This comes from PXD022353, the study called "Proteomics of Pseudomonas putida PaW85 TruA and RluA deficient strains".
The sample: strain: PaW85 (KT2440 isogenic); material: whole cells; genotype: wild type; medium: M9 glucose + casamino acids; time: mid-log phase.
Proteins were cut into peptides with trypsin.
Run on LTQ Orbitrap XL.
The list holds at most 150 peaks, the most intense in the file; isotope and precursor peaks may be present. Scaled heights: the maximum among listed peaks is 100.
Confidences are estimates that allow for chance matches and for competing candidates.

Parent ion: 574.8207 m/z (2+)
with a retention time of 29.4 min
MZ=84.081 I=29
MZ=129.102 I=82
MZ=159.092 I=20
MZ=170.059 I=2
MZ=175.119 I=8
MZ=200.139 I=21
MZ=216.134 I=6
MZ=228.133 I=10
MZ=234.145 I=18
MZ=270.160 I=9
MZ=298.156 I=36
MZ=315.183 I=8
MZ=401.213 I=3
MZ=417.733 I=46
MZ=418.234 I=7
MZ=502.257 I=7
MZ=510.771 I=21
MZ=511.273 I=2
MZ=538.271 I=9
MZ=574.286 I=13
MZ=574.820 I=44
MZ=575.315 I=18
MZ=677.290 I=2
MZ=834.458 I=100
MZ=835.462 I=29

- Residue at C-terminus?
  Arginine [R].

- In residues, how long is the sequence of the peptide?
  9 residues in total.

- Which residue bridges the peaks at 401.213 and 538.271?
  Gap: 137.058 | Match: histidine (H) | Residue mass: 137.059

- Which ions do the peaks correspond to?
  834.458 (y7), 417.733 (y7^2), 574.820 (p^2), 298.156 (b2-NH3), 84.081 (immonium K-NH3), 835.462 (y7 isotope), 200.139 (int AK), 510.771 (y8^2), 159.092 (immonium W), 538.271 (y4), 315.183 (b2), 175.119 (y1), 502.257 (y8-NH3^2), 418.234 (y7^2 isotope), 401.213 (y3), 511.273 (y8^2 isotope)

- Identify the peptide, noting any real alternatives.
  1) KWPAKHPER, 99%

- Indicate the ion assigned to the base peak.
  m/z 834.458 is assigned as y7, that is, the last 7 residues (PAKHPER), charge 1+.

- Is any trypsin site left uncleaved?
  2 left uncut: after K1 and K5.

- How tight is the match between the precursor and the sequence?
  The calculated m/z is 574.8198, so the error is +1.6 ppm.

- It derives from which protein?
  Glutathione S-transferase family protein (PP_4104, Q88FJ1), residues 12 to 20.